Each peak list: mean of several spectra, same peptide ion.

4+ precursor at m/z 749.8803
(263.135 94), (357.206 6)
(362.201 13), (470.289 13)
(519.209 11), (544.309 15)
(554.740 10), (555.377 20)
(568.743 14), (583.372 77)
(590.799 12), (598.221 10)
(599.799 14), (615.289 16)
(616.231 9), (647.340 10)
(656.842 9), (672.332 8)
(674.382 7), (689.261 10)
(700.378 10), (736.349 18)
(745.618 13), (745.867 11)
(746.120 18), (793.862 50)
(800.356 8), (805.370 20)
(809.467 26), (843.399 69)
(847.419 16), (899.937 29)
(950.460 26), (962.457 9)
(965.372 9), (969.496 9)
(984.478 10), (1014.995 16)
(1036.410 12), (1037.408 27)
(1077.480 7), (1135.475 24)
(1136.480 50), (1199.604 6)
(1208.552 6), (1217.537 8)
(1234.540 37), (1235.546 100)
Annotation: b3 at 357.206, b4 at 470.289, y4 at 544.309, a5 at 555.377, b5 at 583.372, b10-18^2+ at 590.799, b10^2+ at 599.799, y11^2+ at 615.289, internal-PEC[+57.0215]QT at 616.231, b11-18^2+ at 647.340, y13^2+ at 736.349, precursor-17^4+ at 745.618, precursor-17^4+ 13C at 745.867, precursor-17^4+ 13C2 at 746.120, y14^2+ at 793.862, y21^3+ at 805.370, b7 at 809.467, y15^2+ at 843.399, y7 at 847.419, y16^2+ at 899.937, y17^2+ at 950.460, b8 at 969.496, y8 at 984.478
Sequence: KIDLLPEC[+57.0215]QTLVDELSASHSTDLQQR
Estimated confidence: 99%
Lower-ranked matches: nothing close
Elemental formula: C126H210N36O46S
Intensity explained: 50%
Backbone bonds with an ion: 14 of 25
Order not shown by the fragments: K1-D3, P6-E7, E14-L15, S16-S18, S20-D22, L23-R26

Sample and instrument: Organism: Zea mays. Peptide fragmentation: CID.